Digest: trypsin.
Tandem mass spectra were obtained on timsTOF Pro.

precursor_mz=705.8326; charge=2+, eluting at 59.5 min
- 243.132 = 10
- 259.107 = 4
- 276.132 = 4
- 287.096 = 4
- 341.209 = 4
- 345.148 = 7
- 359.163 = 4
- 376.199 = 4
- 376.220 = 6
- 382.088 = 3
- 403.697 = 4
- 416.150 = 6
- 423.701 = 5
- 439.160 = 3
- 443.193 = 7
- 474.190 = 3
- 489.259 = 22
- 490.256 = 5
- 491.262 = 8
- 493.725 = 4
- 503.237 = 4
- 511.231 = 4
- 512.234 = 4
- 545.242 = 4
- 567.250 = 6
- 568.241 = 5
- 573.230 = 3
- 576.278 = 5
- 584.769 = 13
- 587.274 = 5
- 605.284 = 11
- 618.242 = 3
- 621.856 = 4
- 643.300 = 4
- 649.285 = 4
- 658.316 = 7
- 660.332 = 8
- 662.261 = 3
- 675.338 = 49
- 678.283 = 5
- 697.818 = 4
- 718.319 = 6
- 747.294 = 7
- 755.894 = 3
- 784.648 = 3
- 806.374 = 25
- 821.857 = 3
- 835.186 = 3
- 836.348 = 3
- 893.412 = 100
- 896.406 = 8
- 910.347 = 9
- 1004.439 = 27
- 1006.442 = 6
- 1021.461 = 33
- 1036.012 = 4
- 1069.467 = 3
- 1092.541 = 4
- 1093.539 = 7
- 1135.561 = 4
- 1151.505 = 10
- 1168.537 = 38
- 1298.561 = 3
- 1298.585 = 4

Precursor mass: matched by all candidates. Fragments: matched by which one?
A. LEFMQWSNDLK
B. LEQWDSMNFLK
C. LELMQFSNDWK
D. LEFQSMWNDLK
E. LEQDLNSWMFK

D, peptide LEFQSMWNDLK. b and y ion matches: 7 for A, 5 for B, 4 for C, 11 for D and 4 for E.

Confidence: 99%
Assignments:
- y7, 893.41
- y5, 675.34
- y9, 1168.54
- y8, 1021.46
- y8-17, 1004.44
- y6, 806.37
- y4, 489.26
- y9^2+, 584.77
- b5, 605.28
- b2, 243.13
- y9-17, 1151.51
- y5-17, 658.32
- b6-18, 718.32
- int. WND, 416.15
- b5-18, 587.27
- y8^2+, 511.23
- y6^2+, 403.70
- int. FQ, 276.13
- y10^2+, 649.29